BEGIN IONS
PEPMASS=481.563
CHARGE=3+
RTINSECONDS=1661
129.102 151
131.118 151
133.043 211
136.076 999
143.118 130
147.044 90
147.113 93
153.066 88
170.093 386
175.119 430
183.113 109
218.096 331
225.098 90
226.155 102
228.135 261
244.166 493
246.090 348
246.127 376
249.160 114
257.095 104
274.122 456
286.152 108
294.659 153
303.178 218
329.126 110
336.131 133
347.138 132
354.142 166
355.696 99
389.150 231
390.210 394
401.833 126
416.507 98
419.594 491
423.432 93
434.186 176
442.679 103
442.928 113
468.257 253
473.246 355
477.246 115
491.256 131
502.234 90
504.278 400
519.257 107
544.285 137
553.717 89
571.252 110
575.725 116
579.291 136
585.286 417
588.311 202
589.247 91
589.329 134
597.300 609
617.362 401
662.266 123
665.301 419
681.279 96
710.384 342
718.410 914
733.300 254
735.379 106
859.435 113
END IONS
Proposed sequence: IC[Carbamidomethyl]LDC[Carbamidomethyl]ALESHPK
How sure: 0.99
Matched intensity: 35%
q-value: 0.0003
Source protein: B box-type domain-containing protein (DDB_G0283255, Q54RD1)
Location: 302-313
Protein's organism: Dictyostelium discoideum
Measured neutral mass: 1441.667 Da
Stretches of unproven order: L3-D4, S9-H10
Fragment annotation: {"y1": 147.11, "y2": 244.17, "y4": 468.26, "y5": 597.30, "y6": 710.38, "y6++": 355.70, "y10++": 585.29, "y11++": 665.30, "b2": 274.12, "b4": 502.23, "b5": 662.27, "b6": 733.30, "y1-H2O": 129.10, "y2-H2O": 226.16, "y5-H2O": 579.29, "a2": 246.13, "internal-ESH-H2O": 336.13, "internal-ESH": 354.14, "internal-C[Carbamidomethyl]LD": 389.15, "immonium C(cam)": 133.04}
Another precursor seems to contribute: NMTISIER, charge 2, m/z 482.25; its peaks: y1 175.12, b2 246.09, b3 347.14, y4 504.28, y5 617.36, y6 718.41

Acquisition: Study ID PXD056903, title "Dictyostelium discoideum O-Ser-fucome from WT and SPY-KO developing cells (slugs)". organism=Dictyostelium discoideum. Sample details: strain: AX3; genotype: wild type; treatment: immunoprecipitation with anti-O-Ser-fucose antibody; extract: anti-FOS immunoprecipitate. Proteins were digested with trypsin. Spectra were recorded on Q Exactive Plus using HCD fragmentation.